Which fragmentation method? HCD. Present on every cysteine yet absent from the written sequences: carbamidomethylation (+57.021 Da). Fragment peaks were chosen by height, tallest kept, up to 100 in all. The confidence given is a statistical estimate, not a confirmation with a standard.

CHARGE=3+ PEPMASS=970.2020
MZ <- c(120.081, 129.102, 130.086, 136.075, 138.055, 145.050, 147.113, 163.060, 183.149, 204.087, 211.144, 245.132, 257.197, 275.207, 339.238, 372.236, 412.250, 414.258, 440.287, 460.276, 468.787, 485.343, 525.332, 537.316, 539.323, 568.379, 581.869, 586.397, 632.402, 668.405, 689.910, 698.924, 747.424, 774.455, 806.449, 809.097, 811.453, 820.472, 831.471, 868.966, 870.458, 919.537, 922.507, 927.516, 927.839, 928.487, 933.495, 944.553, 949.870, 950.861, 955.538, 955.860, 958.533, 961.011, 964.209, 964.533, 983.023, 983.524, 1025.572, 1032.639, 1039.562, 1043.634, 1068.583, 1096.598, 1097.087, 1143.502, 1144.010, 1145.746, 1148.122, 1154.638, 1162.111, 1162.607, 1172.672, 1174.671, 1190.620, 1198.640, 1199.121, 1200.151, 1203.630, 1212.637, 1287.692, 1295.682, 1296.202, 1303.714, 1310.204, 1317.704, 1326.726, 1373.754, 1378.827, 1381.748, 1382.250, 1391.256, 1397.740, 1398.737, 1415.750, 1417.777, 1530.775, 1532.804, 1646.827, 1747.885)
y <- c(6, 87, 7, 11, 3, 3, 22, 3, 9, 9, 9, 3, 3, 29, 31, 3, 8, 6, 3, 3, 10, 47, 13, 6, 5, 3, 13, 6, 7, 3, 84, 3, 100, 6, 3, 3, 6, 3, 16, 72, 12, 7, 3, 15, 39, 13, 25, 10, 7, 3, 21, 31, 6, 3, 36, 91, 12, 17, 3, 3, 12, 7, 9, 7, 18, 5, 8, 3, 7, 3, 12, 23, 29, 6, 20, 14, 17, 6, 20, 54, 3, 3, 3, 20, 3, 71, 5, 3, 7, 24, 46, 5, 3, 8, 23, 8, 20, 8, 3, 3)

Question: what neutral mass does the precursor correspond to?
Using (m/z − 1.00728) × 3, the mass is 2907.584 Da.

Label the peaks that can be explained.
147.113 y1+ +K; 275.207 y2+ +K; 485.343 y4+ +PL; 586.397 y5+ +T; 774.455 y7+ +GM; 831.471 y8+ +G; 944.553 y9+ +L; 1043.634 y10+ +V; 1172.672 y11+ +E; 1287.692 y12+ +D; 1415.750 y13+ +Q; 1530.775 y14+ +D; 414.258 b3+ +TRR; 412.250 b7++; 468.787 b8++ +L; 525.332 b9++ +L; 581.869 b10++ +L; 632.402 b11++ +T; 1378.827 b12+ +D; 689.910 b12++; 747.424 b13++ +D; 811.453 b14++ +Q; 868.966 b15++ +D; 933.495 b16++ +E; 983.023 b17++ +V; 1039.562 b18++ +L; 1096.598 b20++ +GG; 1162.111 b21++ +M; 1212.637 b22++ +T; 1317.704 b24++ +PL; 1381.748 b25++ +K; 129.102 y1-H2O+; 130.086 y1-NH3+; 257.197 y2-H2O+; 568.379 y5-H2O+; 927.516 y9-NH3+; 1154.638 y11-H2O+; 1397.740 y13-H2O+; 1398.737 y13-NH3+; 1190.620 y22-H2O++; 806.449 b7-NH3+; 919.537 b8-NH3+; 460.276 b8-NH3++; 1032.639 b9-NH3+; 1203.630 b22-H2O++; 964.209 prec-H2O+++; 964.533 prec-NH3+++; 183.149 internal PL-CO; 211.144 internal PL; 339.238 internal PLK; 440.287 internal TPLK; 983.524 b17++ 13C; 1162.607 b21++ 13C; 1382.250 b25++ 13C

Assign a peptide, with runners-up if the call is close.
TRRPNVVLLLTDDQDEVLGGMTPLKK (confidence 99%)

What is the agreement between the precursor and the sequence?
The m/z should be 970.2023 in theory, so the error is -0.3 ppm.

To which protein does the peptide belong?
N-acetylglucosamine-6-sulfatase (GNS, P15586), residues 44 to 69.